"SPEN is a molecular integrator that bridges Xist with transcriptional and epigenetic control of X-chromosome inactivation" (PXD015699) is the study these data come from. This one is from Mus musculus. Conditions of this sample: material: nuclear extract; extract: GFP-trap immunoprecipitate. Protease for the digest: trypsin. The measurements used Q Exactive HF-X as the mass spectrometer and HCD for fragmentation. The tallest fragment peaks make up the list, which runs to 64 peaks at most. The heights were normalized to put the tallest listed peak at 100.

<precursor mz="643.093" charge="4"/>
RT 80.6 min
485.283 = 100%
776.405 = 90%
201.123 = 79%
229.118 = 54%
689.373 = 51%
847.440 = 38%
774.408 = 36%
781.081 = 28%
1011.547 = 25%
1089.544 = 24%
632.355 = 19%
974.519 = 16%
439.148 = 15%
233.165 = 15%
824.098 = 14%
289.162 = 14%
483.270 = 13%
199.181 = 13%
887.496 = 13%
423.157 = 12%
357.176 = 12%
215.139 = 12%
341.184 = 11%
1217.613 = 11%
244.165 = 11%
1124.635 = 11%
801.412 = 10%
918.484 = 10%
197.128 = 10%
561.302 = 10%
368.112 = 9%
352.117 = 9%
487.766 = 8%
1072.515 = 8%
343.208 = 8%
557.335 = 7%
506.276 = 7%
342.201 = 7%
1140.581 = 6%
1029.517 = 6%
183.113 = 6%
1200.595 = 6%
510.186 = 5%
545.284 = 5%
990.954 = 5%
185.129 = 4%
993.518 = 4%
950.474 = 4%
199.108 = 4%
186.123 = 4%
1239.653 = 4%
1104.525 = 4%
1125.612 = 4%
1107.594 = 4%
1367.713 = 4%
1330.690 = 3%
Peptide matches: {"VELLERELQELQDSLNVEREK": 0.99}
Theoretical neutral mass: 2568.3395 Da
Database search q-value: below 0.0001
From protein: Nucleoprotein TPR (Tpr, F6ZDS4)
Position in protein: 1302-1322
Measured neutral mass: 2568.343 Da
Residues whose order the peaks leave open: L4-E5, R6-E10, N16-V17, E18-K21
Fragment assignments:
485.283 = 100% ?
776.405 = 90% ?
201.123 = 79% a2
229.118 = 54% b2
689.373 = 51% ?
847.440 = 38% ?
774.408 = 36% y6
781.081 = 28% y19^3
1011.547 = 25% ?
1089.544 = 24% y9
632.355 = 19% ?
974.519 = 16% y8
439.148 = 15% ?
233.165 = 15% ?
824.098 = 14% y20^3
289.162 = 14% ?
483.270 = 13% b8-NH3^2
199.181 = 13% ?
887.496 = 13% y7
423.157 = 12% ?
357.176 = 12% internal-LQD
215.139 = 12% ?
341.184 = 11% ?
1217.613 = 11% y10
244.165 = 11% ?
1124.635 = 11% ?
801.412 = 10% ?
918.484 = 10% ?
197.128 = 10% ?
561.302 = 10% y4
368.112 = 9% ?
352.117 = 9% ?
487.766 = 8% y8^2
1072.515 = 8% y9-NH3
343.208 = 8% ?
557.335 = 7% ?
506.276 = 7% ?
342.201 = 7% b3
1140.581 = 6% ?
1029.517 = 6% ?
183.113 = 6% ?
1200.595 = 6% y10-NH3
510.186 = 5% ?
545.284 = 5% y9^2
990.954 = 5% ?
185.129 = 4% ?
993.518 = 4% y16^2
950.474 = 4% ?
199.108 = 4% ?
186.123 = 4% ?
1239.653 = 4% b10
1104.525 = 4% ?
1125.612 = 4% ?
1107.594 = 4% ?
1367.713 = 4% ?
1330.690 = 3% y11